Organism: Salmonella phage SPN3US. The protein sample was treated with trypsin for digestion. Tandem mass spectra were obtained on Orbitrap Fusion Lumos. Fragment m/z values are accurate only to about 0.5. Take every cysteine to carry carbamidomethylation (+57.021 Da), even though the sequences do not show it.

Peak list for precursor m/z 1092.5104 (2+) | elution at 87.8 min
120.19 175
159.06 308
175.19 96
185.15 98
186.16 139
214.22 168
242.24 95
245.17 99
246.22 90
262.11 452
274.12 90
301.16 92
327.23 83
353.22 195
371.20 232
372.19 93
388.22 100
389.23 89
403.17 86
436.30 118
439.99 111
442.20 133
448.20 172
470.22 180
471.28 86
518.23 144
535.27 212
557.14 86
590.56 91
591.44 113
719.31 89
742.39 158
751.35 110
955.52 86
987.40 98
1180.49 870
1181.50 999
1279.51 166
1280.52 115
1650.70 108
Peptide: FNWSPSWVPQGFSEVSSSR
Match confidence: 0.99
Other possibilities: none
Mods: none
Theoretical neutral mass: 2183.0072 Da
Precursor error: -0.4 ppm
Matched intensity: 45%
Backbone bonds with an ion: 8 of 18
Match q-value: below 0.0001
Order not shown by the fragments: F1-W3, S4-S6, P9-Q10, G11-F12, S13-V15
Assigned peaks:
159.06,W immonium
175.19,y1
245.17,b2-NH3 or y2-NH3
262.11,y2 or b2
436.30,y4
448.20,b3
518.23,b4-NH3 or y5-NH3
535.27,b4 or y5
719.31,b6
751.35,y7
955.52,y9
987.40,b8-NH3
1180.49,y11
1279.51,y12
1280.52,y12 iso1